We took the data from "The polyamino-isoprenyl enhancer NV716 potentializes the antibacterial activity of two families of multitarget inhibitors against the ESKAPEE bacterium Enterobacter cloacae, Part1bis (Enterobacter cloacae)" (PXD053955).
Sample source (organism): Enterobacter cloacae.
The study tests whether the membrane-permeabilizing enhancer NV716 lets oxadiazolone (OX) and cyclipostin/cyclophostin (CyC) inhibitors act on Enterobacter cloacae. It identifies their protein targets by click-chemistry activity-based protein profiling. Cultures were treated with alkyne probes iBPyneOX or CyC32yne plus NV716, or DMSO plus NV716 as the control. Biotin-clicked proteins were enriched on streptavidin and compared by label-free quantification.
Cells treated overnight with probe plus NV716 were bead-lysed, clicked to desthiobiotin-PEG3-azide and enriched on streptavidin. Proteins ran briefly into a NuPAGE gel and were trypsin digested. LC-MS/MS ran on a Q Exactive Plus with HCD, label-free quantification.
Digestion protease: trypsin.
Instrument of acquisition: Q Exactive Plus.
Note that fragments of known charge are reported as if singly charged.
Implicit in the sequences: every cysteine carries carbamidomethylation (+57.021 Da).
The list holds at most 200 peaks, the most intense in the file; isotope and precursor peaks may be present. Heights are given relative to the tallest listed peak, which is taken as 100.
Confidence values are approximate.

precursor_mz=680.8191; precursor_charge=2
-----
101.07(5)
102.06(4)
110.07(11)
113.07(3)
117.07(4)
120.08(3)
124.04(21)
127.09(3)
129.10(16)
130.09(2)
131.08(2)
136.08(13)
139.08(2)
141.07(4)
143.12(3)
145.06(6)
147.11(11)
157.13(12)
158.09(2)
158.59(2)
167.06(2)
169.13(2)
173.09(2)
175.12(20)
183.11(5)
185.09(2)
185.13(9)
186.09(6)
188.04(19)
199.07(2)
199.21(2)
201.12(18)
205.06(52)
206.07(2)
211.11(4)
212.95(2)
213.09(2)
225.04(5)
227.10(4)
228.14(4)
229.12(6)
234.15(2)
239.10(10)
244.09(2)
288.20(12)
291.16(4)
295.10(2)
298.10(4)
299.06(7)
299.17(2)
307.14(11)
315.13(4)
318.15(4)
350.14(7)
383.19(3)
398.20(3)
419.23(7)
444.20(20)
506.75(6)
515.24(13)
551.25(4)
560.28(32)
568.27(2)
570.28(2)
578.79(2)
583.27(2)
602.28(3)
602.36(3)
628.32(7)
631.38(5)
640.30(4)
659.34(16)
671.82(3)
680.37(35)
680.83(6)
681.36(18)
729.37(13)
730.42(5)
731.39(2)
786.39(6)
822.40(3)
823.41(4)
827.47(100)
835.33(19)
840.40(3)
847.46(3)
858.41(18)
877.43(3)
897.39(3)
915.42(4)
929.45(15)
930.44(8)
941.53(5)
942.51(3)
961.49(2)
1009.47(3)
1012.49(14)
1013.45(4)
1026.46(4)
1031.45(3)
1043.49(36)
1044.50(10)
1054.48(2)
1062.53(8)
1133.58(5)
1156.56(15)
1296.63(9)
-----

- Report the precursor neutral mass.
  Using (m/z − 1.00728) × 2, the mass is 1359.624 Da.

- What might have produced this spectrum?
  GM[+15.9949]INAETLAHCK (very strong)

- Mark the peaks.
  y1 +K (147.11), y2 +C (307.14), y3 +H (444.20), y4 +A (515.24), y5 +L (628.32), y6 +T (729.37), y7 +E (858.41), y8 +A (929.45), y9 +N (1043.49), y10 +I (1156.56), y10^2 (578.79), b2 +GM[+15.9949] (205.06), b3 +I (318.15), y1-H2O (129.10), y1-NH3 (130.09), y7-H2O (840.40), y9-NH3 (1026.46), y10-NH3^2 (570.28), b2-CH4SO (141.07), b6-CH4SO (568.27), parent-H2O^2 (671.82), int(INA) (299.17), int(NAE) (315.13), imm(E) (102.06), imm(H) (110.07), b2 isotope (206.07), y9 isotope (1044.50)

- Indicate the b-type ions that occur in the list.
  b2 and b3.